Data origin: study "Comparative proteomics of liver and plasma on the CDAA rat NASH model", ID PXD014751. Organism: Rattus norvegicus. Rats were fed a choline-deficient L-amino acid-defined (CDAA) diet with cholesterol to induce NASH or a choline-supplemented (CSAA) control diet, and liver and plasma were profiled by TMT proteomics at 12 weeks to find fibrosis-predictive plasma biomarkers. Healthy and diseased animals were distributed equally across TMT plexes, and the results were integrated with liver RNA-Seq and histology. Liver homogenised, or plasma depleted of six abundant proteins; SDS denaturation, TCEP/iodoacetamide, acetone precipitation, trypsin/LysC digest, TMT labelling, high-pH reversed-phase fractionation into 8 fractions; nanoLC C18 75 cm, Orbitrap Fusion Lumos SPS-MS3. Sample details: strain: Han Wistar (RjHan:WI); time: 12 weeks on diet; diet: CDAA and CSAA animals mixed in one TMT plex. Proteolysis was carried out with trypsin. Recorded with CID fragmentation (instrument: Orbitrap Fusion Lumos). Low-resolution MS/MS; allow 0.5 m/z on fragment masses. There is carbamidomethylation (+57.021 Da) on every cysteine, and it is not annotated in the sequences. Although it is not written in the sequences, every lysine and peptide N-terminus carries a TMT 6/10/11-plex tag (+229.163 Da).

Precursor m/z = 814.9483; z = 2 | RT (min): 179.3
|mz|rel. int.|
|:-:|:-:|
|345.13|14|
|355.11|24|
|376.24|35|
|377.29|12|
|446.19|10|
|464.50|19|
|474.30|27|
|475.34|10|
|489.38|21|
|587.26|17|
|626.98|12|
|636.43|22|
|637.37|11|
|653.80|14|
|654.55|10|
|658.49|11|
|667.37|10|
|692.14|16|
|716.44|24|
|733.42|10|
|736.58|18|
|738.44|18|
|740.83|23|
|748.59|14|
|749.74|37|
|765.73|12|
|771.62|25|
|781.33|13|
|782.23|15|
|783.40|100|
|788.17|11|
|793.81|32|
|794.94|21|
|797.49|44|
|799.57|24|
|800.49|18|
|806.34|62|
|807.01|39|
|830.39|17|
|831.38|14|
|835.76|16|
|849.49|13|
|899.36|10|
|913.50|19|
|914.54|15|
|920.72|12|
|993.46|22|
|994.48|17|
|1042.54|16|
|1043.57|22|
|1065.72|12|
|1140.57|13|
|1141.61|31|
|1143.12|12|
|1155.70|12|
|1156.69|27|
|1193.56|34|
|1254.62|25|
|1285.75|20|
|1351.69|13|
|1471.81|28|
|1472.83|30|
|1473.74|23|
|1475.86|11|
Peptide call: DELENYFIK (0.99)
PTMs: only the fixed ones
Theoretical neutral mass: 1627.8863 Da
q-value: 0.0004
Neutral mass: 1627.882 Da
Order not fixed by the main ion series: none
Peak identities: parent-18^2+ (806.34), y1 (376.24), b2 (474.30), b4 (716.44), y4 (799.57), b6 (993.46), y3 (636.43), y2 (489.38), y5 (913.50), b6 isotope (994.48), b5 (830.39), b3 (587.26), y6 (1042.54), b1 (345.13), b7 (1140.57), y7 (1155.70), y1 isotope (377.29), y3 isotope (637.37), b2 isotope (475.34), a2 (446.19)